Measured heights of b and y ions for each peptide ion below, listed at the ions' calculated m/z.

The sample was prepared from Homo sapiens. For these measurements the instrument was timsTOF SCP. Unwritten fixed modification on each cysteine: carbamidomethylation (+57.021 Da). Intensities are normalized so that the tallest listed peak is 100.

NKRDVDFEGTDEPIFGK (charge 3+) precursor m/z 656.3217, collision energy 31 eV
[351.203,33](y3) [364.688,51](b6^2) [399.246,40](b3)
[438.222,62](b7^2) [453.732,29](y8^2) [464.287,24](y4)
[482.243,31](y9^2) [502.743,100](b8^2) [514.273,30](b4)
[531.254,32](b9^2) [546.764,37](y10^2) [561.340,38](y5)
[581.778,54](b10^2) [613.342,14](b5) [639.292,68](b11^2)
[690.382,19](y6) [703.813,44](b12^2) [728.369,29](b6)
[752.339,37](b13^2) [805.409,26](y7) [808.881,30](b14^2)
[862.910,28](y15^2) [875.437,28](b7) [882.415,24](b15^2)
[906.457,12](y8) [926.957,13](y16^2) [963.478,23](y9)
[1004.480,18](b8) [1061.501,19](b9) [1092.521,13](y10)
[1277.576,18](b11)

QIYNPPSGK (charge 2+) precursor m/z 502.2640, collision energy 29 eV
[291.166,25](y3) [388.219,22](y4) [405.213,20](b3)
[485.272,100](y5) [519.256,7](b4) [599.315,24](y6)
[616.309,15](b5) [762.378,25](y7) [875.462,16](y8)

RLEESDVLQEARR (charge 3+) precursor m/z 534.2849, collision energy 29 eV
[386.725,100](y6^2) [436.259,95](y7^2) [528.278,60](b4)
[531.300,33](y4) [535.777,43](b9^2) [537.289,37](y9^2)
[615.310,53](b5) [659.358,60](y5) [722.873,68](y12^2)
[730.337,42](b6) [772.442,38](y6) [829.405,49](b7)
[942.489,34](b8)